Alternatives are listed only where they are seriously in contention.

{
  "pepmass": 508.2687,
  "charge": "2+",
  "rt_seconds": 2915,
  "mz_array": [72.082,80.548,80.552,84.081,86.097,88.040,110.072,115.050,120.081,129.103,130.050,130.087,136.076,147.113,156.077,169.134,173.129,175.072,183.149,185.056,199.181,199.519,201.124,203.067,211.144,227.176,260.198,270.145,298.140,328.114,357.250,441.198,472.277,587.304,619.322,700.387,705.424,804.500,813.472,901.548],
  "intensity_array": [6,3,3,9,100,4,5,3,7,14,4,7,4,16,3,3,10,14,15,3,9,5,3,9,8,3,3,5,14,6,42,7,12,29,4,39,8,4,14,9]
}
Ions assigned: 147.113 is y1; 260.198 is y2; 357.250 is y3; 472.277 is y4; 587.304 is y5; 700.387 is y6; 813.472 is y7; 203.067 is b2; 129.103 is y1-H2O; 130.087 is y1-NH3; 185.056 is b2-H2O; 298.140 is b3-H2O; 88.040 is a1; 175.072 is a2; 173.129 is internal SL-CO; 183.149 is internal PI-CO; 199.181 is internal LI-CO; 201.124 is internal SL; 211.144 is internal PI; 227.176 is internal LI; 328.114 is internal DDP; 441.198 is internal IDDP; 84.081 is immonium K-NH3; 86.097 is immonium L/I
Peptide call: DSLIDDPIK 0.99
Modifications: none; Chemical formula: C44H74N10O17; Mass error: -0.5 ppm; Share of listed intensity explained: 84%; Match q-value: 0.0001; Residues the ladder does not order: D1-S2

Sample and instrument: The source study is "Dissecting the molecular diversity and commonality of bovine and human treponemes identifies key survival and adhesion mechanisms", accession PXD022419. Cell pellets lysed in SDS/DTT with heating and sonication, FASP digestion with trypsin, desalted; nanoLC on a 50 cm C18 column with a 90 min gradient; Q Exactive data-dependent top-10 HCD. Sample details: organism: Treponema phagedenis; material: cell pellet. Proteins were subjected to digestion with trypsin. Acquired on Q Exactive.